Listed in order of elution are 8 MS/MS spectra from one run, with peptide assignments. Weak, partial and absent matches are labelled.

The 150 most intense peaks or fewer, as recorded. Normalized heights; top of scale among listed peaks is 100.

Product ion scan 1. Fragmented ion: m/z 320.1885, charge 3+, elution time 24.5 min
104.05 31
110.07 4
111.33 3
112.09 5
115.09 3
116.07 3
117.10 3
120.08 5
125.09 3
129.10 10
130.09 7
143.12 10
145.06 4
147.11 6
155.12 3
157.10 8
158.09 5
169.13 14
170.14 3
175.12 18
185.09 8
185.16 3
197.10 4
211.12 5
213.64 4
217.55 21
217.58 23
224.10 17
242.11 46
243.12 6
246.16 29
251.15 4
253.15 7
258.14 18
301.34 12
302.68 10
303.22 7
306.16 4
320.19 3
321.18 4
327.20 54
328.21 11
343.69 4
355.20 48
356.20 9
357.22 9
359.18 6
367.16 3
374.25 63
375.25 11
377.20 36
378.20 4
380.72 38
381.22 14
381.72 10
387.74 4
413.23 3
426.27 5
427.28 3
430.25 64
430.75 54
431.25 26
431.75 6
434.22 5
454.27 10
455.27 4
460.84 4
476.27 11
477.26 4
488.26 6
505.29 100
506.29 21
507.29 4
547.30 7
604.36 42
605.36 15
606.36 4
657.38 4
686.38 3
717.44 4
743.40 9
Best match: PSGLVMARK
Match confidence: secure, 99%
Matched intensity: 55%
Cleavages seen: 7 of 8
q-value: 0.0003
Peak assignments:
ion	m/z
immonium M	104.05
immonium R-17	112.09
y1-18	129.10
y1-17	130.09
internal SG	145.06
y1	147.11
a2	157.10
b2	185.09
b3-18	224.10
b3	242.11
b3+i	243.12
y4(2+)	253.15
internal SGL	258.14
y5(2+)	302.68
y2	303.22
a4	327.20
a4+i	328.21
b4	355.20
b4+i	356.20
internal MAR	359.18
y3	374.25
y3+i	375.25
y7(2+)	387.74
a5	426.27
a5+i	427.28
b5	454.27
b5+i	455.27
y4-17	488.26
y4	505.29
y4+i	506.29
y4+2i	507.29
y5	604.36
y5+i	605.36
y5+2i	606.36
y6	717.44

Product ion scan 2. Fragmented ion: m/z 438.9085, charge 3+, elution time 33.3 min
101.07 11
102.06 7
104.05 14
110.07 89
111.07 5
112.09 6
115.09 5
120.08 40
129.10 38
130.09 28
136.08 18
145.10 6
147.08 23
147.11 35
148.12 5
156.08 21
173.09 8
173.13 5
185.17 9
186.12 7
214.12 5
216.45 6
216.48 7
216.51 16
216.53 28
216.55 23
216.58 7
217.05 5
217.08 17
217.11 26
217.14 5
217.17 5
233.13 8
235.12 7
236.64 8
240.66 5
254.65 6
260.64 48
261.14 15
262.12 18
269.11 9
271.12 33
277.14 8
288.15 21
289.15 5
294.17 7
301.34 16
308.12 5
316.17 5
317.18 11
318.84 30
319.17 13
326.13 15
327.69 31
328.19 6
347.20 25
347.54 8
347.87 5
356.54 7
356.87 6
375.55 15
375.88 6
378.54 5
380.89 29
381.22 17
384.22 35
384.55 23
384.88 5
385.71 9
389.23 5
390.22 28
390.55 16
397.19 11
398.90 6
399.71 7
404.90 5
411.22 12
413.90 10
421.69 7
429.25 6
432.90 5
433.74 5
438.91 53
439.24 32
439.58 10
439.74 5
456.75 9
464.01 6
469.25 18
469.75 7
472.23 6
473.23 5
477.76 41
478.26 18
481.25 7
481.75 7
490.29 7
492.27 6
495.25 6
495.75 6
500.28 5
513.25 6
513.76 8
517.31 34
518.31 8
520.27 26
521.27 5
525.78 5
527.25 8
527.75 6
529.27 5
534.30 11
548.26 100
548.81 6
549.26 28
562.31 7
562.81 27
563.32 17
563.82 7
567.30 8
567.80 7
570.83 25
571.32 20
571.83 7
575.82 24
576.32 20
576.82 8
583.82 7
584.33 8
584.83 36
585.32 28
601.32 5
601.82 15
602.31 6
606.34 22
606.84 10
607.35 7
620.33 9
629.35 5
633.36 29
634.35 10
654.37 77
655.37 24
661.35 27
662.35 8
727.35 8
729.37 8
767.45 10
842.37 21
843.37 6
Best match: MRPYIHRLTAG
Match confidence: secure, 99%
Matched intensity: 41%
Cleavages seen: 7 of 10
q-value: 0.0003
Peak assignments:
ion	m/z
immonium M	104.05
immonium H	110.07
immonium H+i	111.07
immonium R-17	112.09
immonium Y	136.08
y2	147.08
b2-17	271.12
b2	288.15
b2+i	289.15
y6(2+)	327.69
y6(2+)+i	328.19
b6(2+)	399.71
prec(3+)	438.91
prec(3+)+i	439.24
prec(3+)+2i	439.58
b7-17(2+)	469.25
b7-17(2+)+i	469.75
b7(2+)	477.76
b7(2+)+i	478.26
y5-17	500.28
y5	517.31
y5+i	518.31
a4	520.27
a4+i	521.27
b8-17(2+)	525.78
b8(2+)	534.30
b4	548.26
b4+i	549.26
b9-18(2+)	575.82
b9-18(2+)+i	576.32
b9-18(2+)+2i	576.82
b9(2+)	584.83
a5	633.36
a5+i	634.35
y6	654.37
y6+i	655.37
b5	661.35
b5+i	662.35
y7	767.45

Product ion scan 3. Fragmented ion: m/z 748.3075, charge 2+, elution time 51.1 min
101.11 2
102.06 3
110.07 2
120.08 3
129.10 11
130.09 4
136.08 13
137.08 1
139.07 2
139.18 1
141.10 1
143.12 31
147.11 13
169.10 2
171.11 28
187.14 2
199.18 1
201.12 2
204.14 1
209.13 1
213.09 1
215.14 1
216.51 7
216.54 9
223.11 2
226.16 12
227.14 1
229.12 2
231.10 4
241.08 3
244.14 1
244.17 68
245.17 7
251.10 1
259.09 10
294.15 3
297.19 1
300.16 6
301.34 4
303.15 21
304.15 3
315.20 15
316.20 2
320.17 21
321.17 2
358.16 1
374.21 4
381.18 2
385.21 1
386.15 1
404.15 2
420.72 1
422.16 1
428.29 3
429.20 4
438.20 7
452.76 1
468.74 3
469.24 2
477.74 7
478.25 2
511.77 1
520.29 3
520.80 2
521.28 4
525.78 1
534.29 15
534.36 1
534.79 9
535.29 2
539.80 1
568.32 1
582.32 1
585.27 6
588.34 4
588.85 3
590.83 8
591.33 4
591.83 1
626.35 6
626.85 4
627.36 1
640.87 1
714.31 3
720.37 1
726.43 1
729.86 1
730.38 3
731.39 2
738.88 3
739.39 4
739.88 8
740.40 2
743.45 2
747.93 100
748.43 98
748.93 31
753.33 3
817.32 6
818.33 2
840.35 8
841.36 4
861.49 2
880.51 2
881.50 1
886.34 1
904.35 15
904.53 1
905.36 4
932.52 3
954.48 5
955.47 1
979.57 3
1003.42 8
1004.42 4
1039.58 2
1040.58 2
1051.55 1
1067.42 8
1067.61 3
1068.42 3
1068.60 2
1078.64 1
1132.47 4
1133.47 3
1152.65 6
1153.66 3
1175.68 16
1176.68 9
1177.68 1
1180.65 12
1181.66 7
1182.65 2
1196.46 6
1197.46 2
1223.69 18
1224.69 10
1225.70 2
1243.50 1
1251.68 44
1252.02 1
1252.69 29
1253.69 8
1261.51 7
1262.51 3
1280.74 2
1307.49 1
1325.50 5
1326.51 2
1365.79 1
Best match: AVEEYSCEFGSM[+15.9949]K
Match confidence: secure, 99%
Matched intensity: 23%
Cleavages seen: 11 of 12
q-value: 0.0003
Peak assignments:
ion	m/z
immonium K	101.11
immonium E	102.06
immonium F	120.08
y1-18	129.10
y1-17	130.09
immonium Y	136.08
immonium Y+i	137.08
a2	143.12
y1	147.11
b2	171.11
y2	294.15
b3	300.16
internal VEE	358.16
y4-64	374.21
y3	381.18
internal EEY-18	404.15
internal EEY	422.16
b4	429.20
y4	438.20
y5	585.27
y6	714.31
y7	817.32
y7+i	818.33
y8-18	886.34
y8	904.35
y8+i	905.36
y9-64	1003.42
y9-64+i	1004.42
y9	1067.42
y9+i	1068.42
y10-64	1132.47
y10-64+i	1133.47
y10	1196.46
y10+i	1197.46
y11-64	1261.51
y11-64+i	1262.51
y11-18	1307.49
y11	1325.50
y11+i	1326.51

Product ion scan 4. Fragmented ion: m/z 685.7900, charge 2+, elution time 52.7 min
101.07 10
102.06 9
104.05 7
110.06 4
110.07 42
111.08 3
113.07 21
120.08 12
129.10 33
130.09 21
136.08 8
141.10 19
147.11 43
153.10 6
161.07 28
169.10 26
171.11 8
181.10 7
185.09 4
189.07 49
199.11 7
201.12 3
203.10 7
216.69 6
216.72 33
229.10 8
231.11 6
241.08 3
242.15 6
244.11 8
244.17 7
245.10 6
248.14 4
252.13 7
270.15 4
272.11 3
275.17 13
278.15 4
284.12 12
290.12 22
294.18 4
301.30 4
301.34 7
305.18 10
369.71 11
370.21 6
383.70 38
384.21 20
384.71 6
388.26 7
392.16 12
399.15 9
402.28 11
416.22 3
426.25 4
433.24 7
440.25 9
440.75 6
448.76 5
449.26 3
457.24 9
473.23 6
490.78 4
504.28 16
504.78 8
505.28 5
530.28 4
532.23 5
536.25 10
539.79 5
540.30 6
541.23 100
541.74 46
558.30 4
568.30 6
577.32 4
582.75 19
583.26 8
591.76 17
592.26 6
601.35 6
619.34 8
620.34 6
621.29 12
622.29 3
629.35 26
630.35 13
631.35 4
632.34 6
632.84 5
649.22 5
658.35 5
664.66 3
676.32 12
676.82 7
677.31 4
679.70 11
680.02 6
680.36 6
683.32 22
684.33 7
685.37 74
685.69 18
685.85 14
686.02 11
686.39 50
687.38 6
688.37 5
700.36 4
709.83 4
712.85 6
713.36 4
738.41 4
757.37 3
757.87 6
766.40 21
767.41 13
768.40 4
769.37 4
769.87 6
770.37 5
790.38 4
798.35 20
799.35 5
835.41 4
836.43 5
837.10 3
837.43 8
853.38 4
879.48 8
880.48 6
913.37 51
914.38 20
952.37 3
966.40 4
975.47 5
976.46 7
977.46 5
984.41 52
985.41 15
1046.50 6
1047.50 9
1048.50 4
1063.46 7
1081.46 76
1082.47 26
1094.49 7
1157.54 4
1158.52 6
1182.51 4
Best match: GMTPADDFCQGTK
Match confidence: secure, 99%
Matched intensity: 47%
Cleavages seen: 10 of 12
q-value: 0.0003
Peak assignments:
ion	m/z
immonium Q	101.07
immonium M	104.05
immonium F	120.08
y1-18	129.10
y1-17	130.09
internal PA-28	141.10
y1	147.11
a2	161.07
internal PA	169.10
internal TP-28	171.11
internal TP-18	181.10
b2	189.07
internal TP	199.11
internal TPA-18	252.13
internal TPA	270.15
b3-18	272.11
internal PAD	284.12
b3	290.12
y3	305.18
internal PADD	399.15
y4	433.24
y10-18(2+)	532.23
y5	536.25
y10(2+)	541.23
y10(2+)+i	541.74
y11-18(2+)	582.75
y11-18(2+)+i	583.26
y11(2+)	591.76
y11(2+)+i	592.26
y6	683.32
y6+i	684.33
y7	798.35
y7+i	799.35
y8	913.37
y8+i	914.38
y9-18	966.40
y9	984.41
y9+i	985.41
y10-18	1063.46
y10	1081.46
y10+i	1082.47
y11	1182.51

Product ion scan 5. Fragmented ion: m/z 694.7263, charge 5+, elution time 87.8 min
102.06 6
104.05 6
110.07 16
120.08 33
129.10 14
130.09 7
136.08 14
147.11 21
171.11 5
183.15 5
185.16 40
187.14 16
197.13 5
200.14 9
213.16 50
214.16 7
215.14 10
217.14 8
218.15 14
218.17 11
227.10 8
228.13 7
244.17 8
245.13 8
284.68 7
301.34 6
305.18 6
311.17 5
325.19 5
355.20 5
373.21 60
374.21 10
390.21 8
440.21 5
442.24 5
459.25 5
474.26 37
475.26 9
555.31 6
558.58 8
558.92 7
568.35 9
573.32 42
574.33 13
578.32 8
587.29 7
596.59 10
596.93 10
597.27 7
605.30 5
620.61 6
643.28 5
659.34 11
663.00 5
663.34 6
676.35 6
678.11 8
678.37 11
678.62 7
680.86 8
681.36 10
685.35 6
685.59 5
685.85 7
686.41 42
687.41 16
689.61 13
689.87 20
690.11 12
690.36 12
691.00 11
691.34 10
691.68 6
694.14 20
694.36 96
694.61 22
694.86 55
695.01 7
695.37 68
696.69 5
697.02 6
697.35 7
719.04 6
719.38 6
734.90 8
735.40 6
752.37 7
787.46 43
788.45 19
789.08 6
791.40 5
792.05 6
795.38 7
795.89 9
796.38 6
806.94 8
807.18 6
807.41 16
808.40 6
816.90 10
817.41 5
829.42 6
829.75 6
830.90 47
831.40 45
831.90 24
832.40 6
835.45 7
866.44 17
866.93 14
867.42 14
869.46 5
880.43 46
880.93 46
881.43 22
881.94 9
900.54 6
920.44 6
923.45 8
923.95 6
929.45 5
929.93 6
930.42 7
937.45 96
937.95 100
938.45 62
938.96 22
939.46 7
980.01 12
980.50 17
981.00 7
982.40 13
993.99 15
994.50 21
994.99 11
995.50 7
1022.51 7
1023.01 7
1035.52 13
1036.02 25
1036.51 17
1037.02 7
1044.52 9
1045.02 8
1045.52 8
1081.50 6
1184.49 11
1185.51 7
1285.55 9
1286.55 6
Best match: LVIPGGIDTSTHFHQTFM[+15.9949]NATCVDDFYHGTK isolated at M+1
Match confidence: uncertain, 45%
Not ruled out: LVIP[+15.9949]GGIDTSTHFHQTFMNATCVDDFYHGTK isolated at M+1 (uncertain, 40%)
Peak assignments, taking the likeliest candidate:
ion	m/z
immonium M	104.05
immonium H	110.07
immonium F	120.08
y1-18	129.10
y1-17	130.09
immonium Y	136.08
y1	147.11
a2	185.16
b2	213.16
b2+i	214.16
y3	305.18
y4	442.24
y5-18	587.29
y5	605.30
y11(2+)	643.28
y6	752.37
y9	1081.50
y10	1184.49
y11	1285.55
y11+i	1286.55

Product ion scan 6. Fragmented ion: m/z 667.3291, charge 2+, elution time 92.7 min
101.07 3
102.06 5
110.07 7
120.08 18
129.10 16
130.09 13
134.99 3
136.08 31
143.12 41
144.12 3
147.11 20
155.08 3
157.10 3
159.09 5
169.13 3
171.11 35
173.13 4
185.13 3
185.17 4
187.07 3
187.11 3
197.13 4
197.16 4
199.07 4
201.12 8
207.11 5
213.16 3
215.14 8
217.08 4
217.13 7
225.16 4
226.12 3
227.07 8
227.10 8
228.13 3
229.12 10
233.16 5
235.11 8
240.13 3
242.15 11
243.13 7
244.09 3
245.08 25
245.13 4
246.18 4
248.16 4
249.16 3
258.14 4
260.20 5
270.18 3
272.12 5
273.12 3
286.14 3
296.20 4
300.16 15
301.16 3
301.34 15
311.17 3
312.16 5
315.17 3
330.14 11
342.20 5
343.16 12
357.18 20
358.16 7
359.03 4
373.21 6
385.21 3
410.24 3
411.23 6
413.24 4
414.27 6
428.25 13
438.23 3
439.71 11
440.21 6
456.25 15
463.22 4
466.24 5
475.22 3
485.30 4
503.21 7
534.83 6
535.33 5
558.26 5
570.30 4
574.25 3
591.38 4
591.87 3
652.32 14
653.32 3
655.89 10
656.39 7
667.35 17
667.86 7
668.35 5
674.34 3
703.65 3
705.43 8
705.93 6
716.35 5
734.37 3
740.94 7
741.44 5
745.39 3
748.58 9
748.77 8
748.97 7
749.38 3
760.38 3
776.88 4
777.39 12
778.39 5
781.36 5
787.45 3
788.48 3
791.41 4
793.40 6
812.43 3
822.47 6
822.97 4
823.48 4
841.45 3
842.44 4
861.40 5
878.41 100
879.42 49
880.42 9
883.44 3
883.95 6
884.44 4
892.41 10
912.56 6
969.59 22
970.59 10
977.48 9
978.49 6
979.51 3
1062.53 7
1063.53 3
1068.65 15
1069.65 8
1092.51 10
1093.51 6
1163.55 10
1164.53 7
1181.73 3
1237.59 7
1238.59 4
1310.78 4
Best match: GIADVPEWFRGS
Match confidence: secure, 99%
Matched intensity: 38%
Cleavages seen: 7 of 11
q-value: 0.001
Peak assignments:
ion	m/z
immonium E	102.06
immonium F	120.08
a2	143.12
a2+i	144.12
immonium W	159.09
b2	171.11
b3	242.15
internal ADV	286.14
internal IAD	300.16
internal IAD+i	301.16
internal DVP	312.16
b4	357.18
a5	428.25
b5-18	438.23
y7(2+)	439.71
y7(2+)+i	440.21
b5	456.25
y4	466.24
y5	652.32
internal PEWFR	716.35
y6	781.36
y7	878.41
y7+i	879.42
y7+2i	880.42
y8	977.48
y8+i	978.49
y9	1092.51
y9+i	1093.51
y10	1163.55

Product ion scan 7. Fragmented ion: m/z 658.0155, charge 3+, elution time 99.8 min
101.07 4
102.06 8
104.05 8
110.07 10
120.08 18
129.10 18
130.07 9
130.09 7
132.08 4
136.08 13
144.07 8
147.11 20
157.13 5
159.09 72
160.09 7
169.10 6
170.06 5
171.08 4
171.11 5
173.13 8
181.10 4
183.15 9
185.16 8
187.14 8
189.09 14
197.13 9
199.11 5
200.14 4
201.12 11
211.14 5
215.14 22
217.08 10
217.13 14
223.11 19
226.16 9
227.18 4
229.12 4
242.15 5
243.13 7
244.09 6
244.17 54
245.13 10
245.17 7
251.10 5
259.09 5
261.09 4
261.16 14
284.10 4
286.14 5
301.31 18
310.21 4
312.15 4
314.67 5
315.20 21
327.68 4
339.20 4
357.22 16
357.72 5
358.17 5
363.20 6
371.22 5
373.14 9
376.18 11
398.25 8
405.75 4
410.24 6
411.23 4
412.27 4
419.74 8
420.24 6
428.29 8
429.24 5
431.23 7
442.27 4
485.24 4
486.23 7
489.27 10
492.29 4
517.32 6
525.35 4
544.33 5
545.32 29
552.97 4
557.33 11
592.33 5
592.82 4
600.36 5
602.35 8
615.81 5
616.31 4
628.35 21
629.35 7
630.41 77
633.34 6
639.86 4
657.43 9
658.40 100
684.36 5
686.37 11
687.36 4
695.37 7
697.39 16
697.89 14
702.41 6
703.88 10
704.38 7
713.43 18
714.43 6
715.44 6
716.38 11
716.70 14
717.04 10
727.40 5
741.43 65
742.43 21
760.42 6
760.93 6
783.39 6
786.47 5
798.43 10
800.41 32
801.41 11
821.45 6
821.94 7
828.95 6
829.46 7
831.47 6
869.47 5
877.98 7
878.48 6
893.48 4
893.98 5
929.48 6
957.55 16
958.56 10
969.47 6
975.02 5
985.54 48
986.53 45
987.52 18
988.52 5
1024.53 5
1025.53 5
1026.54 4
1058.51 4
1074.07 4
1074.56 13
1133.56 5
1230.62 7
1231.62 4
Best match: DTIARALPFWNEEIAPK isolated at M+1
Match confidence: secure, 99%
Matched intensity: 41%
Cleavages seen: 13 of 16
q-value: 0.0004
Peak assignments:
ion	m/z
immonium E	102.06
immonium F	120.08
y1-18	129.10
y1-17	130.09
y1	147.11
immonium W	159.09
immonium W+i	160.09
a2	189.09
b2	217.08
y2-18	226.16
y2	244.17
y2+i	245.17
b3-18	312.15
b6(2+)	314.67
y3	315.20
b7(2+)	371.22
internal NEE	373.14
b8-17(2+)	411.23
internal IARA	412.27
b8(2+)	419.74
b8(2+)+i	420.24
y4	428.29
y8-17(2+)	485.24
y5	557.33
y10(2+)	615.81
y10(2+)+i	616.31
b6	628.35
b6+i	629.35
y6	686.37
a7	713.43
b7	741.43
b7+i	742.43
y7-17	783.39
y7	800.41
y7+i	801.41
y14(2+)	821.45
y14(2+)+i	821.94
y15-17(2+)	869.47
y15(2+)	877.98
y15(2+)+i	878.48
a9	957.55
a9+i	958.56
y8-17	969.47
b9	985.54
y9	1133.56
y10	1230.62
y10+i	1231.62

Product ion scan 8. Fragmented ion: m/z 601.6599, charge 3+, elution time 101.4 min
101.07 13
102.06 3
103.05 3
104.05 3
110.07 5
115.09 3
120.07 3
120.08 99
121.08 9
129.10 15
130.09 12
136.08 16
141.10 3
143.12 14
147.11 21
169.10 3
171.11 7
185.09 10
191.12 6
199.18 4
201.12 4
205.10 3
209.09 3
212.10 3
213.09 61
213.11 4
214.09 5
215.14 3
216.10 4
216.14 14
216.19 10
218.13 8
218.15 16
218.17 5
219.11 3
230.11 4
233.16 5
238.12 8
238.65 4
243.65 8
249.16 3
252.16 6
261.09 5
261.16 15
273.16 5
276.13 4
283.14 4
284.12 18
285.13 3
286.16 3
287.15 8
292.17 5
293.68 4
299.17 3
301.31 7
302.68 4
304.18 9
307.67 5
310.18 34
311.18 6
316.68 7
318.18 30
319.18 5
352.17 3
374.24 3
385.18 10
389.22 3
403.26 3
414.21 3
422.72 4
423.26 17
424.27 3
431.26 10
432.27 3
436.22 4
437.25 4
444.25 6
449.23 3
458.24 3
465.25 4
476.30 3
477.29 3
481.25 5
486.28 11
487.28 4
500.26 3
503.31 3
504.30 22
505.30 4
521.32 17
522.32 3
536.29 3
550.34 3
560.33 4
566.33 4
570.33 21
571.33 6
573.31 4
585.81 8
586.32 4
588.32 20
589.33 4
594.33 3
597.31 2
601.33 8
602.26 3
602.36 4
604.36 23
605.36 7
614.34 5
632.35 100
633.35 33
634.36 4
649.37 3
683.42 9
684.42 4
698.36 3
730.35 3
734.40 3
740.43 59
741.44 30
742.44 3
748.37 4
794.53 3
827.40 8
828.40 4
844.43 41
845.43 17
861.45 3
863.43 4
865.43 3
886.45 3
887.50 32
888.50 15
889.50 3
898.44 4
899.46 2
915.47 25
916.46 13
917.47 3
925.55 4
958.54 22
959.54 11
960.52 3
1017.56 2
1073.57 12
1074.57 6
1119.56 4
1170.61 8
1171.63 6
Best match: FRVTQPDAFGLFLYK isolated at M+1
Match confidence: secure, 99%
Matched intensity: 77%
Cleavages seen: 12 of 14
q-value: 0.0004
Peak assignments:
ion	m/z
immonium Q	101.07
immonium F	120.08
immonium F+i	121.08
y1-18	129.10
y1-17	130.09
immonium Y	136.08
internal GL-28	143.12
y1	147.11
internal GL	171.11
internal PD-28	185.09
internal AF-28	191.12
internal VT	201.12
internal FG	205.10
internal TQ-18	212.10
internal PD	213.09
internal PD+i	214.09
internal AF	219.11
internal TQ	230.11
internal LF-28	233.16
b4-18(2+)	243.65
internal LF	261.16
internal AFG	276.13
internal PDA	284.12
internal PDA+i	285.13
b2-17	287.15
y2-18	292.17
b2	304.18
b5-18(2+)	307.67
y2	310.18
y2+i	311.18
b5(2+)	316.68
internal FGL	318.18
internal FGL+i	319.18
internal LFL	374.24
internal AFGL	389.22
b7-17(2+)	414.21
b7(2+)	422.72
y3	423.26
y3+i	424.27
internal GLFL	431.26
internal GLFL+i	432.27
y7(2+)	444.25
b8-18(2+)	449.23
b8(2+)	458.24
internal FGLF	465.25
a4	476.30
b4-18	486.28
b4	504.30
b4+i	505.30
y4	570.33
y10(2+)	585.81
y10(2+)+i	586.32
prec(3+)	601.33
a5	604.36
a5+i	605.36
b5-18	614.34
b5	632.35
b5+i	633.35
b5+2i	634.36
y5	683.42
y5+i	684.42
y6	740.43
y6+i	741.44
y6+2i	742.44
b7-17	827.40
b7-17+i	828.40
b7	844.43
b7+i	845.43
y7	887.50
y7+i	888.50
b8-17	898.44
b8	915.47
b8+i	916.46
b8+2i	917.47
y8	958.54
y8+i	959.54
y9	1073.57
y9+i	1074.57
b10	1119.56
y10	1170.61

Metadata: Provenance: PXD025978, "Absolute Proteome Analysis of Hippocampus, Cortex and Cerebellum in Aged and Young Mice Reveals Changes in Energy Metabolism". The biological source of the sample is Mus musculus. Sample details: strain: C57BL/10J; extract: SDS lysate, MED FASP LysC and trypsin digest. The proteins had been digested by trypsin. Tandem mass spectra were obtained on Q Exactive HF by means of HCD fragmentation.